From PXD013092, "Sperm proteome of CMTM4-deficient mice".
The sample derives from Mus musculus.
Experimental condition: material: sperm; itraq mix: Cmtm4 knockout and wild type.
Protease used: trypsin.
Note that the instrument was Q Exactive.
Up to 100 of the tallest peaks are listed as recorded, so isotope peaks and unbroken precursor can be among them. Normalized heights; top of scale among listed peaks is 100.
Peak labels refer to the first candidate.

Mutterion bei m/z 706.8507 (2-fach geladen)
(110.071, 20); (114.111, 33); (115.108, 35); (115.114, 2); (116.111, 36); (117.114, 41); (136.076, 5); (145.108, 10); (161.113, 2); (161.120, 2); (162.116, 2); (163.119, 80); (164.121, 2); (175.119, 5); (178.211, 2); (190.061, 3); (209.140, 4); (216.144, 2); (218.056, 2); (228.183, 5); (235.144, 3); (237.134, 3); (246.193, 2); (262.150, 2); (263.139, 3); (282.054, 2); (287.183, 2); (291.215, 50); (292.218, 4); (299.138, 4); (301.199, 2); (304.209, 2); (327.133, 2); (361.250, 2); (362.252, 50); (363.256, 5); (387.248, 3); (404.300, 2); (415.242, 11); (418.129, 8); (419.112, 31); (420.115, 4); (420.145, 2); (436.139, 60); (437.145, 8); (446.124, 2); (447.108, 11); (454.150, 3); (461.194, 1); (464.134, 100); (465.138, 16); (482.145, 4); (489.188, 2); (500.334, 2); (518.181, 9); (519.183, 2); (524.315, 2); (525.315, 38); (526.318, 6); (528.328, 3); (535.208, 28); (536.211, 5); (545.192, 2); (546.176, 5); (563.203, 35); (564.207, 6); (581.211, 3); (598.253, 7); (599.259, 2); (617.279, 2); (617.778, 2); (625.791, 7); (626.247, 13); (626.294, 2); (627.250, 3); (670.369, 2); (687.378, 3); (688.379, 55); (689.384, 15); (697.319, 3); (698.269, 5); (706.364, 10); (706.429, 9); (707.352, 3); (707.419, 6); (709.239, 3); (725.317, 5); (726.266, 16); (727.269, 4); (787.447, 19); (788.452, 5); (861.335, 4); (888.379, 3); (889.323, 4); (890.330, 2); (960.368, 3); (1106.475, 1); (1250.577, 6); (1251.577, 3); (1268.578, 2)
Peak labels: 291.22 is y1, 362.25 is y2, 525.32 is y3, 688.38 is y4, 787.45 is y5, 489.19 is b3, 626.25 is b4, 725.32 is b5, 888.38 is b6, 670.37 is y4-H2O, 461.19 is a3, 598.25 is a4, 697.32 is a5, 110.07 is imm. H, 136.08 is imm. Y, 145.11 is intact tag, 114.11 is reporter, 115.11 is reporter, 115.11 is reporter, 116.11 is reporter, 117.11 is reporter, 292.22 is y1 iso1, 363.26 is y2 iso1, 526.32 is y3 iso1, 599.26 is a4 iso1, 627.25 is b4 iso1, 689.38 is y4 iso1, 788.45 is y5 iso1
Plausible peptides:
1. [iTRAQ4plex]-C[Carbamidomethyl]SN[Ammonia-loss]HVYYAK[iTRAQ4plex] | 0.60
2. anything else | 0.40
Measured neutral mass: 1411.687 Da